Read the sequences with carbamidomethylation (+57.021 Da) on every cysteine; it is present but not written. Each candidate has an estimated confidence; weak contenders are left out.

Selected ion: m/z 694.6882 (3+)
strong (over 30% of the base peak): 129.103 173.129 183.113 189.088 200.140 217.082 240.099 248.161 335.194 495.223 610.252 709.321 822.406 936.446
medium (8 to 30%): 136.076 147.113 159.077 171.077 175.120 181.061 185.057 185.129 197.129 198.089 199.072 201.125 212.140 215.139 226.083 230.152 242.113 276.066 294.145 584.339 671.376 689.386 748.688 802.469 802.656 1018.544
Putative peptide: KTGTLTSLSEQNLVDCSTK - 99%
PTMs: only the fixed ones
Molecular formula: C85H148N24O34S
Calculated monoisotopic mass: 2081.0310 Da
Precursor error: +5.6 ppm
Share of listed intensity explained: 75%
From protein: Cathepsin L (Q6IWH1)
Location: 37-55
Peak assignments:
129.10 → y1-H2O
147.11 → y1
159.08 → internal TG
171.08 → internal TS-H2O
173.13 → internal SL-CO
183.11 → internal SL-H2O
189.09 → internal TS
197.13 → internal TL-H2O
199.07 → internal SE-H2O
201.13 → internal SL
212.14 → b2-H2O
215.14 → internal TL
217.08 → internal SE
230.15 → b2
248.16 → y2
276.07 → internal DC
335.19 → y3
495.22 → y4
584.34 → b6-H2O
610.25 → y5
671.38 → b7-H2O
689.39 → b7
709.32 → y6
802.47 → b8
822.41 → y7
936.45 → y8
1018.54 → b10

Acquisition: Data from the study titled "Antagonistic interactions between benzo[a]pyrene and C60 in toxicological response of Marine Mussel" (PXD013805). The material is from Mytilus galloprovincialis. Sample conditions: material: digestive gland. The sample was digested using trypsin. The instrument used was LTQ Orbitrap Velos.